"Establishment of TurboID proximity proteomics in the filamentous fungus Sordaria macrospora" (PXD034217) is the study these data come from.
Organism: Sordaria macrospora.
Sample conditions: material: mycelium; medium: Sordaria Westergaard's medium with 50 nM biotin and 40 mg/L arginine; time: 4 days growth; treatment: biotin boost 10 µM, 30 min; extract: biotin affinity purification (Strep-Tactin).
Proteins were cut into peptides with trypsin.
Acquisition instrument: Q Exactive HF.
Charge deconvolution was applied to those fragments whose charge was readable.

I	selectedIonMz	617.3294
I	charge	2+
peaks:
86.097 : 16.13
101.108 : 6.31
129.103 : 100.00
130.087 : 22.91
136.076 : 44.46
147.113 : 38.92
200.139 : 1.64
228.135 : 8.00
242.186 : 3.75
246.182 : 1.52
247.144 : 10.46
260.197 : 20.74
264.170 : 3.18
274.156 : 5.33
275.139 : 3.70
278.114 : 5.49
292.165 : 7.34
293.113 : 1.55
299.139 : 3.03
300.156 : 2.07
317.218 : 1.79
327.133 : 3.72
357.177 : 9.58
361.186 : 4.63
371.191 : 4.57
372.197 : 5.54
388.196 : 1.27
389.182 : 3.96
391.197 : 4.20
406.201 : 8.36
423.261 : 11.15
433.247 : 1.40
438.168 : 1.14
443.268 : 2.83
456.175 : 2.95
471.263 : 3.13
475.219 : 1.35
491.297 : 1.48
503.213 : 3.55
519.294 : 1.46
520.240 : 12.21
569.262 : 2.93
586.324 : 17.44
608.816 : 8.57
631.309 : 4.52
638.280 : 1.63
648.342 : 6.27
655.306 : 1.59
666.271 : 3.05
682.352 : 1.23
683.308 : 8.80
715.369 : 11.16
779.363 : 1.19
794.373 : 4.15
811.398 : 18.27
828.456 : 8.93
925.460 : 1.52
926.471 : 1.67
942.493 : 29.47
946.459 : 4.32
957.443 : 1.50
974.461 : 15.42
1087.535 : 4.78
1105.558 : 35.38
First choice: KYNLEYYLK, 0.99
Modifications: none
Molecular formula: C60H88N12O16
Matched intensity: 88%
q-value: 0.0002
Source protein: Pyruvate carboxylase (SMACR_05967, A0A8S8ZUM7)
Location: 689-697
Observed mass: 1232.644 Da
Order not fixed by the main ion series: none
Fragment matches: 86.097 L/I immonium, 101.108 a1, 129.103 y1-H2O, 130.087 y1-NH3, 136.076 Y immonium, 147.113 y1, 200.139 internal-NL-CO, 228.135 internal-NL, 242.186 y2-H2O, 260.197 y2, 264.170 a2, 274.156 b2-H2O, 275.139 b2-NH3, 278.114 internal-YN, 292.165 b2, 293.113 internal-EY, 299.139 internal-YY-CO, 327.133 internal-YY, 357.177 internal-NLE, 388.196 b3-H2O, 389.182 b3-NH3, 391.197 internal-YNL, 423.261 y3, 438.168 internal-EYY-H2O, 456.175 internal-EYY, 491.297 a4, 519.294 b4, 520.240 internal-YNLE, 569.262 internal-LEYY, 586.324 y4, 608.816 p-NH3(2+), 631.309 b5-NH3, 648.342 b5, 715.369 y5, 794.373 b6-NH3, 811.398 b6, 828.456 y6, 925.460 y7-NH3, 926.471 y7-NH3+i, 942.493 y7, 957.443 b7-NH3, 974.461 b7, 1087.535 b8, 1105.558 y8